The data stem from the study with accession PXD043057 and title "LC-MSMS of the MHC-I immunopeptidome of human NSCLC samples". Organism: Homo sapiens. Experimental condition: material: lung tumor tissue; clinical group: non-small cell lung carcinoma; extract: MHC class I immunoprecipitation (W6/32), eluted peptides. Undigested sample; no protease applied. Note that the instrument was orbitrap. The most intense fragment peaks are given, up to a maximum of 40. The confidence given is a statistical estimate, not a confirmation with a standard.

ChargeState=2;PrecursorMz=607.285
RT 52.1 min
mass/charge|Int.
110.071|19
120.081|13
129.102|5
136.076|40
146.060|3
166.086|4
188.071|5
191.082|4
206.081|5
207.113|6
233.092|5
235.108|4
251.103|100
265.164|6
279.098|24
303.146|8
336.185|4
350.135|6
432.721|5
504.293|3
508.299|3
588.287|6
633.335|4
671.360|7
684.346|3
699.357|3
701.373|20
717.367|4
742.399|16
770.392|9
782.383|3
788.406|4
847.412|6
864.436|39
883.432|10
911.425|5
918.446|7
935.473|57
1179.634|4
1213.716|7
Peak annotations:
- y(1), 166.086
- y(2), 303.146
- y(4), 588.287
- y(5), 701.373
- y(6), 864.436
- y(6)++, 432.721
- y(7), 935.473
- b(2), 279.098
- b(3), 350.135
- b(6), 782.383
- b(7), 911.425
- y(5)-NH3, 684.346
- y(6)-NH3, 847.412
- y(7)-NH3, 918.446
- a(2), 251.103
- a(7), 883.432
- int. YA-CO, 207.113
- int. YA, 235.108
- int. AYLR, 504.293
- immonium H, 110.071
- immonium F, 120.081
- immonium Y, 136.076
Candidates:
* DYAYLREHF - 99%
Theoretical neutral mass: 1212.5564 Da
Bond coverage: 7 of 8
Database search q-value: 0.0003
Protein match: E3 ubiquitin-protein ligase ZNF598 (ZNF598, Q86UK7)
Location: 227-235
Organism: Homo sapiens